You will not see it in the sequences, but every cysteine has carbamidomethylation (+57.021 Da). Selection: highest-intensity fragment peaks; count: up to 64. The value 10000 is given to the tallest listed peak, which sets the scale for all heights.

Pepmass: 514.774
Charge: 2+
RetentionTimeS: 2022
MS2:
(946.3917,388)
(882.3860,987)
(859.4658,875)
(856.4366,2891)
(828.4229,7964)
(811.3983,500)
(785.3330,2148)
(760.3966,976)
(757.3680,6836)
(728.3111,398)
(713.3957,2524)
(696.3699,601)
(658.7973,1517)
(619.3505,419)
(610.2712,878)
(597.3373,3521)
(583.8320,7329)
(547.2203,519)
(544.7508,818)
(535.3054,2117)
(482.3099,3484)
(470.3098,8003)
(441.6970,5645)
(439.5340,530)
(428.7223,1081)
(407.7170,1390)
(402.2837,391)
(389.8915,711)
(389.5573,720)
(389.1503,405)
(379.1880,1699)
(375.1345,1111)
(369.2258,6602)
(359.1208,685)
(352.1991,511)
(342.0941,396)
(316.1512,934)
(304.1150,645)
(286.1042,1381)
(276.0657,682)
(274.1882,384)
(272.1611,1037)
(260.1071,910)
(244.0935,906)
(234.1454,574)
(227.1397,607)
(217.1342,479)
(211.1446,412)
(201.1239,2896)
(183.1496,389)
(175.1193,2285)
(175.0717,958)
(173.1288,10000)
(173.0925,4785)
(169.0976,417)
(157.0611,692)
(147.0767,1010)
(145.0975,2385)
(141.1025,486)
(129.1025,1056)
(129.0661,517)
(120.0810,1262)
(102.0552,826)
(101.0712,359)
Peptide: SLDQDPVVR 99%
Molecular formula: C43H73N13O16
Bonds covered: 5 of 8
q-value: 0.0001
Residues the ladder does not order: S1-L2, Q4-D5, P6-V7
Fragment annotation: {"173.1288": "a2", "470.3098": "y4", "828.4229": "y7", "201.1239": "b2", "713.3957": "y6", "175.1193": "y1", "316.1512": "b3", "359.1208": "int. DQD", "696.3699": "y6-17", "811.3983": "y7-17", "274.1882": "y2", "101.0712": "imm(Q)"}

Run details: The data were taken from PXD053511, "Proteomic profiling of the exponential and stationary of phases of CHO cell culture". The specimen is from Cricetulus griseus. The sample: strain: CHO-K1GS (non-antibody producing); material: cell pellet; medium: CD FortiCHO with 4 mM L-glutamine; treatment: cycloheximide before harvest; dose: 100 µg/ml for 5 min; time: 96 h (exponential phase). Digestion of the proteins employed trypsin. The instrument was Orbitrap Eclipse, and the fragmentation method was HCD.